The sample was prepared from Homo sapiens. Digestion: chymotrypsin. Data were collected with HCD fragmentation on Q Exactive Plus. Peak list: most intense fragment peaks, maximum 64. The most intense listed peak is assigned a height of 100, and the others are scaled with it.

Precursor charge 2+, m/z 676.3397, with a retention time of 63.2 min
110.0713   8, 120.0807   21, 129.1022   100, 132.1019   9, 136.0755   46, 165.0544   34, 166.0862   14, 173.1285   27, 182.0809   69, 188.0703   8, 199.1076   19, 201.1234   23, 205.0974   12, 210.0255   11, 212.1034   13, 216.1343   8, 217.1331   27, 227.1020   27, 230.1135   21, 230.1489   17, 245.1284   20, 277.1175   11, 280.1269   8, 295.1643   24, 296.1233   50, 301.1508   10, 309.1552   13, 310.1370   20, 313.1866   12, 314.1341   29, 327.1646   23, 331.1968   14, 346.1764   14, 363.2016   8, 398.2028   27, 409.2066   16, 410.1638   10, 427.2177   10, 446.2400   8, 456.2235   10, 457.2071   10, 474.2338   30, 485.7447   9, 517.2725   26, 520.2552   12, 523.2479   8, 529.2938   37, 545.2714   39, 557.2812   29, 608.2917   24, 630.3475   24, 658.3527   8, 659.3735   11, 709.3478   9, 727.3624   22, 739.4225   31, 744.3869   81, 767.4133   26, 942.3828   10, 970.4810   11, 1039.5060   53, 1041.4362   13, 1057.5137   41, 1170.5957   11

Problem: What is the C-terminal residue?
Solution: Tyrosine (Y).

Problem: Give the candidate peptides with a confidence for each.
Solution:
1. TKASELNPESIY: near certain

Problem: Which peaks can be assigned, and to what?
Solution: 182.08 = y1 | 295.16 = y2 | 608.29 = y5 | 230.15 = b2 | 630.35 = b6 | 744.39 = b7 | 970.48 = b9 | 485.74 = b9 2+ | 1057.51 = b10 | 1170.60 = b11 | 727.36 = b7-NH3 | 1039.51 = b10-H2O | 520.26 = b10-H2O 2+ | 296.12 = internal PES-H2O | 314.13 = internal PES | 427.22 = internal PESI | 136.08 = Y immonium

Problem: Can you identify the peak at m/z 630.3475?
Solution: The peak at m/z 630.3475 is b6: the first 6 residues (TKASEL), charge 1+.